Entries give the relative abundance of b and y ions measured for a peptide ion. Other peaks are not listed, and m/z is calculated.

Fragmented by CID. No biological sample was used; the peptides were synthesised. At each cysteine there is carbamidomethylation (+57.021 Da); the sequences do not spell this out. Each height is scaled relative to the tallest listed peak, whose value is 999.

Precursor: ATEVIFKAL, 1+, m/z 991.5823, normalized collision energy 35
302.13, 20 (b3)
331.23, 40 (y3)
401.20, 60 (b4)
478.30, 80 (y4)
514.29, 160 (b5)
591.39, 20 (y5)
661.36, 180 (b6)
690.45, 60 (y6)
789.45, 90 (b7)
819.50, 30 (y7)
860.49, 999 (b8)
920.55, 70 (y8)

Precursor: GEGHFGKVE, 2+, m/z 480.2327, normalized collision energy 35
148.06, 130 (y1)
187.07, 110 (b2)
244.09, 30 (b3)
247.13, 320 (y2)
357.17, 140 (b7^2)
358.69, 290 (y6^2)
375.22, 30 (y3)
381.15, 310 (b4)
387.20, 869 (y7^2)
406.71, 999 (b8^2)
432.25, 619 (y4)
451.72, 50 (y8^2)
528.22, 539 (b5)
579.31, 519 (y5)
585.24, 130 (b6)
713.34, 519 (b7)
716.37, 80 (y6)
773.39, 150 (y7)
812.40, 340 (b8)

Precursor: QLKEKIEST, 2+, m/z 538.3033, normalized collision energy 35
207.10, 400 (y2)
242.15, 300 (b2)
336.14, 325 (y3)
353.68, 125 (y6^2)
370.24, 50 (b3)
370.74, 75 (b6^2)
417.73, 425 (y7^2)
435.26, 175 (b7^2)
449.22, 150 (y4)
474.27, 125 (y8^2)
478.77, 624 (b8^2)
499.29, 125 (b4)
577.32, 500 (y5)
627.38, 125 (b5)
706.36, 799 (y6)
740.47, 150 (b6)
834.46, 999 (y7)
869.51, 200 (b7)
956.54, 25 (b8)

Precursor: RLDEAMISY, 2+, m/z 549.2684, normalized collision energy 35
182.08, 210 (y1)
269.11, 649 (y2)
270.19, 60 (b2)
382.20, 130 (y3)
415.22, 120 (b7^2)
458.73, 410 (b8^2)
513.24, 30 (y4)
514.26, 20 (b4)
584.27, 10 (y5)
585.30, 40 (b5)
716.34, 270 (b6)
829.42, 999 (b7)
916.46, 350 (b8)

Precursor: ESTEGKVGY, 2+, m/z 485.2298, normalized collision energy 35
182.08, 140 (y1)
217.08, 30 (b2)
239.10, 270 (y2)
318.13, 30 (b3)
326.67, 10 (y6^2)
338.17, 160 (y3)
377.19, 230 (y7^2)
394.69, 50 (b8^2)
447.17, 30 (b4)
466.27, 110 (y4)
523.29, 999 (y5)
632.29, 10 (b6)
652.33, 160 (y6)
731.36, 30 (b7)
753.38, 100 (y7)
788.38, 30 (b8)